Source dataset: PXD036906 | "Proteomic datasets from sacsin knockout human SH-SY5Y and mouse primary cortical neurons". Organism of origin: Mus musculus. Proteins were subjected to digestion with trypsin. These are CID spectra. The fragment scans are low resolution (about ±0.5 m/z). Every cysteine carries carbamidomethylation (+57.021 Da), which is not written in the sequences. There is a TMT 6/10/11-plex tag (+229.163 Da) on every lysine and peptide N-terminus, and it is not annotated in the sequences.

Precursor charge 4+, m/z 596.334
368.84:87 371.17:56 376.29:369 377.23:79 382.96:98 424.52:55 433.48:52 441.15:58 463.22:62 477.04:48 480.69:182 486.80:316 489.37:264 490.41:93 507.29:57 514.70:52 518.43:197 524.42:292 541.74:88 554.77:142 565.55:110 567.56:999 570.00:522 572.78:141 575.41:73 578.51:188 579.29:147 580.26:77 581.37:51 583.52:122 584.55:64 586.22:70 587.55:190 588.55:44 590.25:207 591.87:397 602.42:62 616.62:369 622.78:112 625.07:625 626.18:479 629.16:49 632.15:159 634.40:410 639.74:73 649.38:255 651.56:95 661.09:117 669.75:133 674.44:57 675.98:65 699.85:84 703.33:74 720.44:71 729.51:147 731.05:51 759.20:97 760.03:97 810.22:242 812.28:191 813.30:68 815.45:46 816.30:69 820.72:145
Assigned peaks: 376.29: y1 | 489.37: y2 | 649.38: y3 | 625.07: y8++ | 674.44: y9++ | 731.05: y10++ | 810.22: y12++ | 382.96: b4++ | 518.43: b7++ | 661.09: b10++ | 729.51: b11++ | 486.80: b11+++ | 567.56: y7++ or b8++ | 591.87: precursor-H2O++++ | 377.23: y1 iso1 | 490.41: y2 iso1
Suggested sequence: IHFHTGLVDAHLYCLK
Certainty: 99%
Other candidates: n/a
Elemental formula: C105[13C]8H174N26[15N]2O26S
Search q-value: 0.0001
Species: Mus musculus